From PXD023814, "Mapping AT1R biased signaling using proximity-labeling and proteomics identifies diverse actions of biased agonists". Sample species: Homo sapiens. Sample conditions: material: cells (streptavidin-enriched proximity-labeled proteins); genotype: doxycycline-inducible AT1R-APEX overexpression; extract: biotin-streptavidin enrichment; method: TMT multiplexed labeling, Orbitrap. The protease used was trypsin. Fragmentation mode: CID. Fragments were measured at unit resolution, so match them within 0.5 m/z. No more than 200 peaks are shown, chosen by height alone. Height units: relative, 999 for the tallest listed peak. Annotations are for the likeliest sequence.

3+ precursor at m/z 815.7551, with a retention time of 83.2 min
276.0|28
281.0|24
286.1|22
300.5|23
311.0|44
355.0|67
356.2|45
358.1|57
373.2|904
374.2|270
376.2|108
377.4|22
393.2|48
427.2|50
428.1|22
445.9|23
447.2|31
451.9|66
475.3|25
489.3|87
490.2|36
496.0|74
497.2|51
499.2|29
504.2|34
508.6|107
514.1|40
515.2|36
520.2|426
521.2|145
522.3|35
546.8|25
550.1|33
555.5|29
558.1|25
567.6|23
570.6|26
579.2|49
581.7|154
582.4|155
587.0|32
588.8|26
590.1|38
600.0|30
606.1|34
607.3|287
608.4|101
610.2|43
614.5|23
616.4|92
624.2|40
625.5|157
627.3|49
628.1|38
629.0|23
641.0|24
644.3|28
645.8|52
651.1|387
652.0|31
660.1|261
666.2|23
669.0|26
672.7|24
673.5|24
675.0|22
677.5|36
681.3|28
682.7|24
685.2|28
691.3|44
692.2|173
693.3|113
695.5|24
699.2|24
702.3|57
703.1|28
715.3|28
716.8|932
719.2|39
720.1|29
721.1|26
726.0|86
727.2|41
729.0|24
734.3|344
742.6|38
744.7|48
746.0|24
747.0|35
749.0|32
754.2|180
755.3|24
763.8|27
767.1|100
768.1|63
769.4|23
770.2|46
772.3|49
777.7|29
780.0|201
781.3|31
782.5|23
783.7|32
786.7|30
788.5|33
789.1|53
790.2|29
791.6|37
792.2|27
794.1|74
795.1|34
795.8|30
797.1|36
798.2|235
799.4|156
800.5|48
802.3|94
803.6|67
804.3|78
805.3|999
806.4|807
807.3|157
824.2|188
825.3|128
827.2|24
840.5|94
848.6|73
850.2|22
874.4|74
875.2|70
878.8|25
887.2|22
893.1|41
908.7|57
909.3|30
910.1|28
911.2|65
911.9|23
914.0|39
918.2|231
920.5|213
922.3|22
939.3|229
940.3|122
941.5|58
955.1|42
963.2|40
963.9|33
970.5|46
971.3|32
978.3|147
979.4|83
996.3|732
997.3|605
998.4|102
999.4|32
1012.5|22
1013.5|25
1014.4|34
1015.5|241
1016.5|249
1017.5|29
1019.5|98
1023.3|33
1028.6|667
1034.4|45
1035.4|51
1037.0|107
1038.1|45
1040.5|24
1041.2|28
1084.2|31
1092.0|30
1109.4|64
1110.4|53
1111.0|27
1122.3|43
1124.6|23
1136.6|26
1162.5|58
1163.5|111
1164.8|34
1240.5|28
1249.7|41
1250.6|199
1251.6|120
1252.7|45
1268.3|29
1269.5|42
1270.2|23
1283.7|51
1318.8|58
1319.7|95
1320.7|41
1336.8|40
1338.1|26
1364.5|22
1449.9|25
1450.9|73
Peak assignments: 373.2 y3 +PTR | 520.2 y4 +F | 607.3 y5 +S | 767.1 y6 +C[+57.0215] | 824.2 y7 +G | 939.3 y8 +D | 996.3 y9 +G | 1109.4 y10 +L | 579.2 b2 +[+229.1629]-YW | 692.2 b3 +L | 805.3 b4 +L | 1015.5 b6 +PI | 1162.5 b7 +F | 581.7 b7^2 | 754.2 b11^2 | 1037.0 b16^2 | 978.3 y9-H2O | 802.3 b12-H2O^2 | 374.2 y3 iso1 | 521.2 y4 iso1 | 608.4 y5 iso1 | 768.1 y6 iso1 | 825.3 y7 iso1 | 940.3 y8 iso1 | 979.4 y9-H2O iso1 | 1110.4 y10 iso1
Ranking:
- [+229.1629]-YWLLPIFSSLGDGC[+57.0215]SFPTR, 0.99
Molecular formula: C112[13C]4H170N25[15N]O30S
Calculated monoisotopic mass: 2444.2401 Da
Cleavages seen: 13 of 18
From protein: Palmitoyltransferase ZDHHC20 (ZDHHC20, Q5W0Z9)
Residues: 277-295